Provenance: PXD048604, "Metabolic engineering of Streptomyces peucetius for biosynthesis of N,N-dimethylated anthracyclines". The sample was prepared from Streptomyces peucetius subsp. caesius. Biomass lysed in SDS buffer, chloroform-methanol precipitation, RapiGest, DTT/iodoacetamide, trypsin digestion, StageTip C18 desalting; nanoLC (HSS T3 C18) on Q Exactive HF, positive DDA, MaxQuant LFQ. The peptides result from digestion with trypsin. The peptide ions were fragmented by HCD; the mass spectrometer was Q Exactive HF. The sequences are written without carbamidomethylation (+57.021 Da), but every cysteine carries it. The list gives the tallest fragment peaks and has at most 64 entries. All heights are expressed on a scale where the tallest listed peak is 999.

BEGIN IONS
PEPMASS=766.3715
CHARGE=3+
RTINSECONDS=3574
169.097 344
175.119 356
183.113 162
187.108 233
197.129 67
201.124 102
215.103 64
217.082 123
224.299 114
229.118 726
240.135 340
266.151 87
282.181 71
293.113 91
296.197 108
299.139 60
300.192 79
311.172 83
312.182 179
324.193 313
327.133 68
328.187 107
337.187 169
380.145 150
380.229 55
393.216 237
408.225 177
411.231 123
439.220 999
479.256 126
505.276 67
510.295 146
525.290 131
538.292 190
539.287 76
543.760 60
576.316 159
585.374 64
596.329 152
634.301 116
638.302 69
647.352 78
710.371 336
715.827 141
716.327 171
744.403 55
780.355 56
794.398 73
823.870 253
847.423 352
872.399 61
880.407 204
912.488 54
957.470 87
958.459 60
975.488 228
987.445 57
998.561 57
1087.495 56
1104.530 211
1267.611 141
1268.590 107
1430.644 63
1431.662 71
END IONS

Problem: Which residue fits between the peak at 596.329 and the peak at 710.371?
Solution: The gap amounts to 114.042; the matching residue is asparagine (N) at residue mass 114.043.

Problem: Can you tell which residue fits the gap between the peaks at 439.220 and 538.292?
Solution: The gap comes to 99.072. The residue that fits is valine (V), residue mass 99.068.

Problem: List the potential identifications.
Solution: (-17.03)-QVIDVLSEYYEQHNANVHR (high)

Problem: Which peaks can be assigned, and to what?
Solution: 175.119 = y1 | 183.113 = a2 | 187.108 = internal DV-CO | 201.124 = internal LS | 215.103 = internal DV | 217.082 = internal SE | 229.118 = internal ID | 282.181 = internal VLS-H2O | 293.113 = internal EY | 296.197 = a3 | 299.139 = internal YY-CO | 300.192 = internal VLS | 312.182 = y2 | 324.193 = b3 | 327.133 = internal YY | 328.187 = internal VID | 380.145 = internal SEY | 439.220 = b4 | 510.295 = a5 | 525.290 = y4 | 538.292 = b5 | 543.760 = y9-H2O(2+) | 596.329 = y5 | 634.301 = y10(2+) | 710.371 = y6 | 715.827 = y11(2+) | 716.327 = y11(2+) isotope | 780.355 = y12(2+) | 823.870 = y13(2+) | 847.423 = y7 | 880.407 = y14(2+) | 958.459 = y8-NH3 | 975.488 = y8 | 1087.495 = y9-NH3 | 1104.530 = y9 | 1430.644 = y11

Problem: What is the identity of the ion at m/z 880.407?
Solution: You are looking at y14(2+) at m/z 880.407, which corresponds to the last 14 residues (LSEYYEQHNANVHR), charge 2+.

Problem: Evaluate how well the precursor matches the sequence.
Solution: We calculate m/z 766.3697, so the error is +2.4 ppm.

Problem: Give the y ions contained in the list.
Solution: y1, y2, y4, y5, y6, y7, y8, y9, y10, y11, y12, y13 and y14.